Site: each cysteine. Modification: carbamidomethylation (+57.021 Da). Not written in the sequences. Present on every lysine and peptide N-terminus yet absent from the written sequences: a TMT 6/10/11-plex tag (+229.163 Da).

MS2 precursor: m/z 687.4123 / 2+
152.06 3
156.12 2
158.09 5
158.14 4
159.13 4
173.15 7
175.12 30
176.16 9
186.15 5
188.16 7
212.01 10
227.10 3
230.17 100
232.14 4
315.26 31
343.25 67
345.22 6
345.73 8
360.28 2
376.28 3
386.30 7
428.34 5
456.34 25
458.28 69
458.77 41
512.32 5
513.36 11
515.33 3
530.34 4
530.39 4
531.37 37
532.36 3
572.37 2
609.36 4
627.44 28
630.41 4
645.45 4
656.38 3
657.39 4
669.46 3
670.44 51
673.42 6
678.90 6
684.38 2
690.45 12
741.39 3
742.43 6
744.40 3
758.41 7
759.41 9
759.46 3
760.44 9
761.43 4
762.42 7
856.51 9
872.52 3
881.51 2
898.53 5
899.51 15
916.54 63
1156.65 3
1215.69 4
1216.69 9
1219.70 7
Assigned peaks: y1-NH3 158.09 | y1 175.12 | PE internal 227.10 | intact tag 230.17 | a1 315.26 | b1 343.25 | y4++ 345.73 | b2 458.28 | y6++ 458.77 | y3-NH3 572.37 | a4 656.38 | y4-NH3 673.42 | precursor-NH3++ 678.90 | b4 684.38 | y4 690.45 | PETGK internal 742.43 | y6-H2O 898.53 | y6-NH3 899.51 | y6 916.54
Proposed peptide: LDPETGKR (95%)
Modified residues: only the fixed ones
Molecular formula: C54[13C]8H106N14[15N]2O18
Calculated mass: 1372.8080 Da
Intensity explained: 57%
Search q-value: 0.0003
Source protein: Regucalcin (Rgn, Q64374)
Location: 227-234
Species: Mus musculus
Observed mass: 1372.810 Da
Order taken from the database: P3-E4, T5-K7

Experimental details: Organism of origin: Mus musculus. Proteolytic enzyme: trypsin. For these measurements the instrument was Q Exactive HF.